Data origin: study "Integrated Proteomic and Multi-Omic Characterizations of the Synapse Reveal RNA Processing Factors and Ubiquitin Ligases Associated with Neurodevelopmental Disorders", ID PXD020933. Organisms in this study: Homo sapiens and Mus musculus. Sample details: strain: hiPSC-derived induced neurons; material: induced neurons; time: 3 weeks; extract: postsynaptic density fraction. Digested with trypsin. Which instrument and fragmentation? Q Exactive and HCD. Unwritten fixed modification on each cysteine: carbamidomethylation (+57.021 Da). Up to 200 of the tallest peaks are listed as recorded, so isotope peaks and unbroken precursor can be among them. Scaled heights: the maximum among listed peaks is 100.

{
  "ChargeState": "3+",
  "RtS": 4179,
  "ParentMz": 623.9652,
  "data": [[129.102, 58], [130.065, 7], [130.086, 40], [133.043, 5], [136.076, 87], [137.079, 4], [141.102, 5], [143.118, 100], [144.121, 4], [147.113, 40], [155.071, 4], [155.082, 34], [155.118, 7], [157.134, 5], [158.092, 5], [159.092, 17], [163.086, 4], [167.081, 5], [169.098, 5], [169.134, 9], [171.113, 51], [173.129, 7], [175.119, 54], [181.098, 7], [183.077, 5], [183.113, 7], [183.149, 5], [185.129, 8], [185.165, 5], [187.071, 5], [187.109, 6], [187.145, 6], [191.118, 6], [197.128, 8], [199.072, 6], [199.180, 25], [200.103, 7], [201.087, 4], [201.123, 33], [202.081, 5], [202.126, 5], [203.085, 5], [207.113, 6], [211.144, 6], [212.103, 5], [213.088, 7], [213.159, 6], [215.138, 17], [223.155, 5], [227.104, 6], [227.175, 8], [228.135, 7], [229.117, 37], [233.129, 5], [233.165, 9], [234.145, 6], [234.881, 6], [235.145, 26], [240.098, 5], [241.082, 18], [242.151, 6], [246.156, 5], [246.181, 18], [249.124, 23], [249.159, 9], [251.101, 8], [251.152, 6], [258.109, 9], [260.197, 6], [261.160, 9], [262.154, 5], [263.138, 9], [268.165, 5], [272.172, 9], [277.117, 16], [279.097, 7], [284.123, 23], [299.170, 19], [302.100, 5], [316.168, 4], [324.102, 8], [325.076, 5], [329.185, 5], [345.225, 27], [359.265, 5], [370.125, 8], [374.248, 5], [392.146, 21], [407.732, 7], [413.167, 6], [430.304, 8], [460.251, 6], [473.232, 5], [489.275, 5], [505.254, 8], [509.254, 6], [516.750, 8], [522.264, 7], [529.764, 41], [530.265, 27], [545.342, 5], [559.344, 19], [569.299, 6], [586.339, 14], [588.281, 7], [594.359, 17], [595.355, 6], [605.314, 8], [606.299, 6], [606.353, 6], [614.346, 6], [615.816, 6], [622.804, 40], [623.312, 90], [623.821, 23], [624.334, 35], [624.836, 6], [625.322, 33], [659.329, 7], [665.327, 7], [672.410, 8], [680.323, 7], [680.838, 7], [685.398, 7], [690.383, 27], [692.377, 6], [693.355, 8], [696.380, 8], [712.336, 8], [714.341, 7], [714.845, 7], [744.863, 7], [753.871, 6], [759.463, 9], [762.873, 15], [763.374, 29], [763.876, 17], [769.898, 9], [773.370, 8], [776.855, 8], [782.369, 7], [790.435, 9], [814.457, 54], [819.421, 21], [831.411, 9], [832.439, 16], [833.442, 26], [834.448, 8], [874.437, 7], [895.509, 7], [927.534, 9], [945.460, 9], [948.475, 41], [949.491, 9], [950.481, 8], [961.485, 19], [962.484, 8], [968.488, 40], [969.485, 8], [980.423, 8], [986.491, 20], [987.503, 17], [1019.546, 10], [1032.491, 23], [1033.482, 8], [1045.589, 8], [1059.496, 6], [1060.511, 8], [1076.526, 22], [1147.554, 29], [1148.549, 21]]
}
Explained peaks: y1 at 175.119; y2 at 262.154; y4 at 522.264; y5 at 659.329; y7 at 831.411; y8 at 945.460; y8^2 at 473.232; y9 at 1032.491; y9^2 at 516.750; y12^2 at 712.336; y13^2 at 776.855; b2 at 171.113; y1-17 at 158.092; y6-64 at 696.380; y9-64 at 968.488; y13-64^2 at 744.863; a2 at 143.118; int. FED at 392.146; imm(Y) at 136.076; imm(Y) 13C at 137.079; a2 13C at 144.121; y9-64 13C at 969.485
Best match: VAFEDYISNATHM(ox)LSR
Conf.: 99%
Bond coverage: 10 of 15
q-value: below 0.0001
From protein: Triple functional domain protein (TRIO, O75962)
Residues: 218-233
Neutral mass: 1868.874 Da
Order not fixed by the main ion series: V1-A2, D5-I7, A10-T11, M13-L14